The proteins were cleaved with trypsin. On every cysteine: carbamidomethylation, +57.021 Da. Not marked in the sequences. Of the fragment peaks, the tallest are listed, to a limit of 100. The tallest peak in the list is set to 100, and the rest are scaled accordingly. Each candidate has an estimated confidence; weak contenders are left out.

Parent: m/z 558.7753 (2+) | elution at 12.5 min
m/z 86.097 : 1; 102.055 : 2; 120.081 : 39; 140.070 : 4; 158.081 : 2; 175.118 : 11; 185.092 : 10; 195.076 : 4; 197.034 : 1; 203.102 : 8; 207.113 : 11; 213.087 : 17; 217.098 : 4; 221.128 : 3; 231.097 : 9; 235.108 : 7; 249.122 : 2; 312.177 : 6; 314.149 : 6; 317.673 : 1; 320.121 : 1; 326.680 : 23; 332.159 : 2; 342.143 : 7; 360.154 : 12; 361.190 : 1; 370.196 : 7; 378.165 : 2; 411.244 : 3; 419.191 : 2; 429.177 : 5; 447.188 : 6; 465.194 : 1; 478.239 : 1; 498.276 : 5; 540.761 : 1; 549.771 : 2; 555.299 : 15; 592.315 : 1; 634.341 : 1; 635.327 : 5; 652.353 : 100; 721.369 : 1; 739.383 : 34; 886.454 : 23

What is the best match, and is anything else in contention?
ETFSPGSVHR
Confidence: 99%

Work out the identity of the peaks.
a1+ (102.055), F immonium (120.081), y1+ (175.118), SP internal (185.092), a2+ (203.102), FS-CO internal (207.113), b2-H2O+ (213.087), FS-H2O internal (217.098), TF-CO internal (221.128), b2+ (231.097), FS internal (235.108), TF internal (249.122), y2+ (312.177), FSP-H2O internal (314.149), y6-H2O++ (317.673), y6++ (326.680), FSP internal (332.159), b3-H2O+ (360.154), y7-H2O++ (361.190), y7++ (370.196), b3+ (378.165), y3+ (411.244), b4-H2O+ (447.188), b4+ (465.194), PGSVH internal (478.239), y4+ (498.276), parent-H2O++ (549.771), y5+ (555.299), y6-H2O+ (634.341), y6-NH3+ (635.327), y6+ (652.353), y7-H2O+ (721.369), y7+ (739.383), y8+ (886.454)

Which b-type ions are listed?
b2, b3 and b4.